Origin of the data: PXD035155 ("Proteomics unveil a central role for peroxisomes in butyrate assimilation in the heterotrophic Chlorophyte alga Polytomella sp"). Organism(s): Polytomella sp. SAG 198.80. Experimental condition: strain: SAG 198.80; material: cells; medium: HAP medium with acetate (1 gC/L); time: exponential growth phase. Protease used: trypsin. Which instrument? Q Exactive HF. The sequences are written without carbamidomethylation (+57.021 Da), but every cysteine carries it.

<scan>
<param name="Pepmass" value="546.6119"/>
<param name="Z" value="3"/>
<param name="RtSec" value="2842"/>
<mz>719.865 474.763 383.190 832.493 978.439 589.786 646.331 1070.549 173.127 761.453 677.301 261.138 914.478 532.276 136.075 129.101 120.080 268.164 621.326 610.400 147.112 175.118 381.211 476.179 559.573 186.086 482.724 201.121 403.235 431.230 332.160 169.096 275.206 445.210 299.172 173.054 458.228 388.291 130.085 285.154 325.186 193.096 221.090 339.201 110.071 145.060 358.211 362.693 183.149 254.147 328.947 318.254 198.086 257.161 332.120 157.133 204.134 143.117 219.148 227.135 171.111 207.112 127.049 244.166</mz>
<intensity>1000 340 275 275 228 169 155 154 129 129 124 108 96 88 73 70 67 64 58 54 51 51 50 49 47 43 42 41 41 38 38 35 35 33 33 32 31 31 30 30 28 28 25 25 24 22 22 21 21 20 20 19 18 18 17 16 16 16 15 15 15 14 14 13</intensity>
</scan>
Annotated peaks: 832.493 (y7) | 761.453 (y6) | 136.075 (imm(Y)) | 129.101 (y1-H2O) | 147.112 (y1) | 275.206 (y2) | 173.054 (b2) | 388.291 (y3) | 130.085 (y1-NH3) | 145.060 (a2)
Proposed peptide: DGDGYANLAEMLLKK
Assignment confidence: highly likely, 90%
Not ruled out: none
Formula: C71H116N18O24S; Calculated monoisotopic mass: 1636.8131 Da; Cleavages seen: 6 of 14; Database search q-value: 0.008; Source protein: TNase-like domain-containing protein (PPAR00522_LOCUS2968, A0A7S0YB02); Neutral mass: 1636.814 Da; Residues whose order the peaks leave open: D1-G2, D3-L8, E10-L12